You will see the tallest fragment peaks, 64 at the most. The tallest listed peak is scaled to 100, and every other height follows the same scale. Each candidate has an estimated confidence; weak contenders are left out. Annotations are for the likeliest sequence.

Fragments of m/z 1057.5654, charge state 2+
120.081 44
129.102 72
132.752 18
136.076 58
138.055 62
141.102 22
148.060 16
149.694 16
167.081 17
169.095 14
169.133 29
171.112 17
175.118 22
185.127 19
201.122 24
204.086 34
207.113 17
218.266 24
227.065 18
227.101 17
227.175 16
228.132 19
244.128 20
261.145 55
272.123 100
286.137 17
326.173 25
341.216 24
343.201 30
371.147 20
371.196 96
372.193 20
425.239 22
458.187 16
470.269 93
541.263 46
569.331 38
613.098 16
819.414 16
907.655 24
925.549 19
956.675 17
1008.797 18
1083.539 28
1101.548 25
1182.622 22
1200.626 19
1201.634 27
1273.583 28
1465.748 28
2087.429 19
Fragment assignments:
272.123,b3
371.196,b4
470.269,b5
261.145,y2
541.263,PSEGVA internal
569.331,b6
343.201,a4
1201.634,b12 13C
341.216,GVAI internal
1182.622,b12-H2O
244.128,a3
1200.626,b12
925.549,b9
148.060,y1
Call: GDVVVVKVESTSPSEGVAIIE
Certainty: 90%
Alternatives: nothing close
Modifications: none
Formula: C92H156N22O34
Calculated monoisotopic mass: 2113.1154 Da
Precursor mass error: +0.4 ppm
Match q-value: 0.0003
Precursor neutral mass: 2113.116 Da

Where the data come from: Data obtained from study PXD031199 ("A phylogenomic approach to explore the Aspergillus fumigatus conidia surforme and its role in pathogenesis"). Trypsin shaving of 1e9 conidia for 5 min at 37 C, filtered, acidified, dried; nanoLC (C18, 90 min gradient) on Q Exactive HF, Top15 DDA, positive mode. Sample conditions: material: conidial surface peptides (trypsin shaving); medium: potato dextrose agar. Proteins were cut into peptides with trypsin. Which instrument? Q Exactive HF.